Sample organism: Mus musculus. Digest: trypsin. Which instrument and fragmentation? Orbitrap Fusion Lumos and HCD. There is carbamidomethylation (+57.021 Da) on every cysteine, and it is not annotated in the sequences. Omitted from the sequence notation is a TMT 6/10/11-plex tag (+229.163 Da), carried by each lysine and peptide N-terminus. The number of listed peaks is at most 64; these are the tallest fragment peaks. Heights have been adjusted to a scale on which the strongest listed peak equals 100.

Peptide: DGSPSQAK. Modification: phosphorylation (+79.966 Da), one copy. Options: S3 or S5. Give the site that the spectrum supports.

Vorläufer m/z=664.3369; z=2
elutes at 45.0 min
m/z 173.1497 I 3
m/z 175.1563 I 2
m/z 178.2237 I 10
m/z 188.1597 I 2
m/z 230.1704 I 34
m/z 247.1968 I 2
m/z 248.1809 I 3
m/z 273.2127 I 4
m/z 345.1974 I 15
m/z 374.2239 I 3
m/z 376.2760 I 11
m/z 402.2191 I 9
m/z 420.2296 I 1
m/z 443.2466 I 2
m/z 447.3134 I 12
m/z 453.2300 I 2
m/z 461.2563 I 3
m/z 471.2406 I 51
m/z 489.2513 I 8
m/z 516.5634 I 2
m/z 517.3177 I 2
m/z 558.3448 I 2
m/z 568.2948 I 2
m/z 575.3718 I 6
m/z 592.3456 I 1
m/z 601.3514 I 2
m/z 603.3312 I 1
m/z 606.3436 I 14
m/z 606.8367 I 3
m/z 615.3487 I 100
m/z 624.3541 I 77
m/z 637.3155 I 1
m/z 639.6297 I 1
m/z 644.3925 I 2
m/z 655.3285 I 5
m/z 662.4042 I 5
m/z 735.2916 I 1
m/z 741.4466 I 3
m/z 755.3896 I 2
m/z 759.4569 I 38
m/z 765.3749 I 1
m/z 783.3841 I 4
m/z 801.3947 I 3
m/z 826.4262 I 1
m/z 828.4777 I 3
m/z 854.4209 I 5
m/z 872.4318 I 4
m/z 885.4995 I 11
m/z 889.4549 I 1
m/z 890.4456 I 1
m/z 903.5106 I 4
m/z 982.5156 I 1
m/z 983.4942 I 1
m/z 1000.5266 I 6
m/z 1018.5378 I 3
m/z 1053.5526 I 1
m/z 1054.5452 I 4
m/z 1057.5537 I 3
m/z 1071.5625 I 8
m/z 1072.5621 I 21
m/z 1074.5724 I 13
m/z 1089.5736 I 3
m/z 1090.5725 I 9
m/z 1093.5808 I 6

On the basis of y4 at 662.4042 and y5 at 759.4569, the site that fits is S3, not S5. DGS[Phospho]PSQAK, with S3 as the site.

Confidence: confident
Fragment assignments: precursor-H3PO4(2+) 615.3487, b3-H3PO4 471.2406, y5 759.4569, cleaved tag 230.1704, b1 345.1974, y2 447.3134, y7-H3PO4 885.4995, y1 376.2760, b2 402.2191, y3 575.3718, y4 662.4042, precursor-H2O(2+) 655.3285, b7-H3PO4 854.4209, b6-H3PO4 783.3841, y5-H2O 741.4466, a2 374.2239, y6-H3PO4 828.4777, b4-H3PO4 568.2948, y3-NH3 558.3448, y4-H2O 644.3925, b5-H2O 735.2916